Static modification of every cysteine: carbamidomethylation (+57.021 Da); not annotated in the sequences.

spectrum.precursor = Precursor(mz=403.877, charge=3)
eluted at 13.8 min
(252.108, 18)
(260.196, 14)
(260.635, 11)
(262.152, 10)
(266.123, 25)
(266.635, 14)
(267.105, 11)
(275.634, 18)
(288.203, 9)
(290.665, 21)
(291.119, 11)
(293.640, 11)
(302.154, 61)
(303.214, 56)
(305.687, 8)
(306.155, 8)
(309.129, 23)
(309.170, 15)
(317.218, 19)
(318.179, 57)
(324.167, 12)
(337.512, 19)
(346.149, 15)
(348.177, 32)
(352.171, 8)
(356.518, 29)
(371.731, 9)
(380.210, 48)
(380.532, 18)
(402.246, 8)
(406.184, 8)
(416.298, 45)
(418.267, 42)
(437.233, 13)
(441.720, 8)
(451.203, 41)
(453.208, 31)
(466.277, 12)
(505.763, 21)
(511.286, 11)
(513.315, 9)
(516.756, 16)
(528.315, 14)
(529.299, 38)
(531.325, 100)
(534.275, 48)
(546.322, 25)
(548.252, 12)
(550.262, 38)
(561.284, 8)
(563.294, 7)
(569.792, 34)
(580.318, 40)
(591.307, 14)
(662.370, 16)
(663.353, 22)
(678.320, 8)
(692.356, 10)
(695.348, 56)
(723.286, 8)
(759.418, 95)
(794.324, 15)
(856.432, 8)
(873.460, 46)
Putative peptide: AAGHNPMDIKR
Posterior probability: 99%
Explained intensity: 48%
Bonds covered: 9 of 10
Source protein: Chaperonin GroEL 2 (groEL2, Q1D2S1)
Protein's organism: Myxococcus xanthus
Observed mass: 1208.609 Da
Peptide ends: one end was not made by the enzyme
Order not fixed by the main ion series: K10-R11
Fragment ions: 252.108 internal-HN, 266.123 internal-AGH, 303.214 y2, 309.129 internal-GHN, 337.512 y8 3+, 356.518 y9 3+, 380.210 y6 2+, 406.184 internal-GHNP, 416.298 y3, 437.233 y7 2+, 451.203 b5, 505.763 y8 2+, 513.315 y4-H2O, 531.325 y4, 534.275 y9 2+, 548.252 b6, 561.284 y10-NH3 2+, 569.792 y10 2+, 662.370 y5, 759.418 y6, 794.324 b8, 856.432 y7-NH3, 873.460 y7

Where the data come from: Organism(s): Myxococcus xanthus DK 1622. Conditions of this sample: strain: DK1622 background; material: cells. Cleaved with trypsin. Mass spectrometer: Orbitrap Exploris 480. Fragmentation method: HCD.